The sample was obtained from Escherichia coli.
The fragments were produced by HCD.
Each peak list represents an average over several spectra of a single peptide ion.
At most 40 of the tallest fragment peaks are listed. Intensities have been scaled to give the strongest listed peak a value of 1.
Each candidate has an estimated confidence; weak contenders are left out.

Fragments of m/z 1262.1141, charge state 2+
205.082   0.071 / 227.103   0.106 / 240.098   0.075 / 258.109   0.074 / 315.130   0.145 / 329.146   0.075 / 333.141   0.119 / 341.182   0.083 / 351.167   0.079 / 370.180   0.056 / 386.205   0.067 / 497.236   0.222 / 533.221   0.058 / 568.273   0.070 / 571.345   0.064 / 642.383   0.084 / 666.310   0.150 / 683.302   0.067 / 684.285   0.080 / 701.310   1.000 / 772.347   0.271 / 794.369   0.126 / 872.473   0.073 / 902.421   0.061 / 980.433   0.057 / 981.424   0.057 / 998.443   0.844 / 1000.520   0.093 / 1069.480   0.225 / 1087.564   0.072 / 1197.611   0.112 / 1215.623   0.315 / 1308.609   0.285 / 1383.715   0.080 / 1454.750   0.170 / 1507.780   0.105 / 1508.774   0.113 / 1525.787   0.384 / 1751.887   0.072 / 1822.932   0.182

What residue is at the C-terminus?
It is glutamate (E).

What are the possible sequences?
LSIKEATEQSQPAAAPEAPAAEQGE
Match probability: 99%

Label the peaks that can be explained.
mz,ion
205.082,y2
227.103,internal PE
240.098,internal EQ-H2O
258.109,internal EQ
315.130,y3-H2O
329.146,internal AEQ
333.141,y3
497.236,internal PAAEQ
533.221,y5
571.345,b5
642.383,b6
683.302,y7-H2O
684.285,y7-NH3
701.310,y7
772.347,y8
872.473,b8
980.433,y10-H2O
981.424,y10-NH3
998.443,y10
1069.480,y11
1087.564,b10
1197.611,b11-H2O
1215.623,b11
1308.609,y14
1383.715,b13
1454.750,b14
1507.780,b15-H2O
1508.774,b15-NH3
1525.787,b15
1751.887,b17
1822.932,b18

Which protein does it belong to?
Polyribonucleotide nucleotidyltransferase (pnp, P05055), residues 687 to 711.

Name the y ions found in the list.
y2, y3, y5, y7, y8, y10, y11 and y14.

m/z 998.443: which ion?
The peak at m/z 998.443 is assigned to y10, which represents the last 10 residues (PEAPAAEQGE), charge 1+.